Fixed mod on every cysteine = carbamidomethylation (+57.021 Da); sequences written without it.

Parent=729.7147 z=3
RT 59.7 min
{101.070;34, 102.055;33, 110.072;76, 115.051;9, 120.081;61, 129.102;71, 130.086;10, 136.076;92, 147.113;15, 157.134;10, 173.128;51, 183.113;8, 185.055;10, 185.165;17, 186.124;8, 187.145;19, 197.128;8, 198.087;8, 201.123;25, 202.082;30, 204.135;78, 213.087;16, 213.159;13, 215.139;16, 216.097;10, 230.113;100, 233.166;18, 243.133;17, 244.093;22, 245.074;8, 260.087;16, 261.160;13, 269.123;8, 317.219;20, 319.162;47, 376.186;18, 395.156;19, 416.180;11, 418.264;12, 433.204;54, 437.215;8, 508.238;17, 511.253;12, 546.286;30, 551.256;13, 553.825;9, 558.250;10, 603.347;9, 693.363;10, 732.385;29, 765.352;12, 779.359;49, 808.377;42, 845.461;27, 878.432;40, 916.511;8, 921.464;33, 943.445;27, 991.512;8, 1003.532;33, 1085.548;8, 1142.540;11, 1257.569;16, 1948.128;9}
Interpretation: SNENLKQEIQSALENATLGK
ID confidence: firm
Also possible: -
Modifications: none
Monoisotopic mass: 2186.1179 Da
Share of listed intensity explained: 32%
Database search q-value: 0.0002
Source protein: (Fe-S)-binding protein (TPE_1245, S5ZU81)
Residues: 2-21
Observed mass: 2186.122 Da
Residues whose order the peaks leave open: S1-N2, E3-L5, K6-E8, I9-Q10, N15-A16
Peak assignments:
{101.070;34 <immonium Q>, 102.055;33 <immonium E>, 110.072;76 <?>, 115.051;9 <?>, 120.081;61 <?>, 129.102;71 <y1-H2O>, 130.086;10 <y1-NH3>, 136.076;92 <?>, 147.113;15 <y1>, 157.134;10 <?>, 173.128;51 <?>, 183.113;8 <?>, 185.055;10 <b2-NH3>, 185.165;17 <?>, 186.124;8 <y2-H2O>, 187.145;19 <?>, 197.128;8 <?>, 198.087;8 <?>, 201.123;25 <y4-NH3 2+>, 202.082;30 <b2>, 204.135;78 <y2>, 213.087;16 <?>, 213.159;13 <?>, 215.139;16 <?>, 216.097;10 <?>, 230.113;100 <?>, 233.166;18 <?>, 243.133;17 <?>, 244.093;22 <?>, 245.074;8 <?>, 260.087;16 <?>, 261.160;13 <?>, 269.123;8 <?>, 317.219;20 <y3>, 319.162;47 <?>, 376.186;18 <?>, 395.156;19 <?>, 416.180;11 <int(ENAT)>, 418.264;12 <y4>, 433.204;54 <?>, 437.215;8 <?>, 508.238;17 <?>, 511.253;12 <?>, 546.286;30 <?>, 551.256;13 <?>, 553.825;9 <?>, 558.250;10 <b5>, 603.347;9 <y6>, 693.363;10 <?>, 732.385;29 <y7>, 765.352;12 <?>, 779.359;49 <?>, 808.377;42 <?>, 845.461;27 <y8>, 878.432;40 <?>, 916.511;8 <y9>, 921.464;33 <?>, 943.445;27 <b8>, 991.512;8 <?>, 1003.532;33 <y10>, 1085.548;8 <?>, 1142.540;11 <?>, 1257.569;16 <?>, 1948.128;9 <?>}

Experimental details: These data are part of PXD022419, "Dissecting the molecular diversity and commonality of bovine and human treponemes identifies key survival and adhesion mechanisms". Experimental condition: organism: Treponema pedis; material: cell pellet. The protease here was trypsin. Instrument = Q Exactive.